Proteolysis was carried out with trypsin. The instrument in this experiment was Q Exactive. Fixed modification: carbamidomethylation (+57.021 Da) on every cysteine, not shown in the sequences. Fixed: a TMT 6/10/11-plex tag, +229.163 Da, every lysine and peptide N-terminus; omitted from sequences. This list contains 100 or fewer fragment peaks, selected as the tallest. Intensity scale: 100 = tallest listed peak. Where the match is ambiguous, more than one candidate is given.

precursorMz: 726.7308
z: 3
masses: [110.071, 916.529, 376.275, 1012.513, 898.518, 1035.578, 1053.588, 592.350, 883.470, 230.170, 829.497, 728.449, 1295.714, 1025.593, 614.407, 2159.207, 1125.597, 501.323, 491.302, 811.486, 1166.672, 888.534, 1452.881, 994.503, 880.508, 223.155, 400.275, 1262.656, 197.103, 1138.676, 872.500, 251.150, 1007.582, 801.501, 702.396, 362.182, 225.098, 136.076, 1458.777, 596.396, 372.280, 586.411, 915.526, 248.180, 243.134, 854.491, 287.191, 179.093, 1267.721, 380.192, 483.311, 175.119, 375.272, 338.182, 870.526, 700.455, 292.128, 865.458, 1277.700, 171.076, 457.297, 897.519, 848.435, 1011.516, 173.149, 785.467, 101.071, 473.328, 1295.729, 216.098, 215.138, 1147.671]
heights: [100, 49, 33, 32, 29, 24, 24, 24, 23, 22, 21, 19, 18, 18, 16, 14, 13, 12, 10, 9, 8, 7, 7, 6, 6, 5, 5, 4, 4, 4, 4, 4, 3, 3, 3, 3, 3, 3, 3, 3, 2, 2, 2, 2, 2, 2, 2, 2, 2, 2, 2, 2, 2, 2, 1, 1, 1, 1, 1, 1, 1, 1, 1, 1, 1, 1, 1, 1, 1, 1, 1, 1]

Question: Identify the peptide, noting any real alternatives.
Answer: GITINTSHIEYQTDK (0.99)

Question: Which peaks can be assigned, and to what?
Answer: 376.275: y1; 491.302: y2; 592.350: y3; 883.470: y5; 1012.513: y6; 1125.597: y7; 1262.656: y8; 287.191: b1; 400.275: b2; 501.323: b3; 614.407: b4; 728.449: b5; 829.497: b6; 916.529: b7; 1053.588: b8; 1166.672: b9; 1295.714: b10; 1458.777: b11; 702.396: y4-18; 865.458: y5-18; 994.503: y6-18; 483.311: b3-18; 596.396: b4-18; 811.486: b6-18; 898.518: b7-18; 1035.578: b8-18; 1277.700: b10-18; 372.280: a2; 473.328: a3; 586.411: a4; 700.455: a5; 801.501: a6; 888.534: a7; 1025.593: a8; 1138.676: a9; 1267.721: a10; 197.103: int(SH-28); 215.138: int(IT); 216.098: int(NT); 223.155: int(HI-28); 225.098: int(SH); 243.134: int(IE); 251.150: int(HI); 292.128: int(YQ); 338.182: int(SHI); 362.182: int(HIE-18); 380.192: int(HIE); 101.071: imm Q; 110.071: imm H; 136.076: imm Y; 230.170: whole tag

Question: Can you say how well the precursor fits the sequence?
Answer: The theoretical value, m/z 726.7317, yields a relative error of -1.3 ppm.

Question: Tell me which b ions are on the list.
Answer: b1, b2, b3, b4, b5, b6, b7, b8, b9, b10 and b11.